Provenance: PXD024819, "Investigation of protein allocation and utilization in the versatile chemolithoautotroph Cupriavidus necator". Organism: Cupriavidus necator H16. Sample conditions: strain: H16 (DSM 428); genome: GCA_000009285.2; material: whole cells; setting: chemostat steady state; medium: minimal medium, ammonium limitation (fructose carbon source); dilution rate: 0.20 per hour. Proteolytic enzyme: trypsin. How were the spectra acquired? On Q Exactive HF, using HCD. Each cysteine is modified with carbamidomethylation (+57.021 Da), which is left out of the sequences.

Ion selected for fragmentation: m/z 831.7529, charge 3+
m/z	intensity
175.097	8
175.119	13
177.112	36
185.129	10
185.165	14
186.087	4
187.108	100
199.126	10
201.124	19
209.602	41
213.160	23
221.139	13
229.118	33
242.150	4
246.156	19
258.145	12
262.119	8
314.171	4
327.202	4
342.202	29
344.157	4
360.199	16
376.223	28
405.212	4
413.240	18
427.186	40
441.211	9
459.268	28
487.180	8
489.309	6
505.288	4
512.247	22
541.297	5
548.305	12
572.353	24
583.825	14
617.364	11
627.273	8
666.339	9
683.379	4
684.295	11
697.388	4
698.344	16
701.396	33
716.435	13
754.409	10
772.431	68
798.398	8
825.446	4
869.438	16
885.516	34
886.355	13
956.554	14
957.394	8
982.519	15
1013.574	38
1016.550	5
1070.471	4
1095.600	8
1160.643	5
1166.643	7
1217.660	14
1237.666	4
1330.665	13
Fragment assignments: {"187.108": "y2", "229.118": "b2", "342.202": "b3", "512.247": "y6-H2O", "201.124": "a2", "413.240": "b4", "869.438": "b9", "698.344": "y8", "982.519": "b10", "258.145": "y3", "441.211": "internal PAGSQ", "798.398": "b8", "1095.600": "b11", "1166.643": "b12", "541.297": "b5", "314.171": "internal EAI", "327.202": "internal AALA", "344.157": "internal AGSQ", "1237.666": "b13"}
Candidates:
#1 DLLAQGAEAILAALADSGDPAGSQAPA - 0.99
Precursor error: -1.0 ppm | Organism: Cupriavidus necator | Neutral mass: 2492.237 Da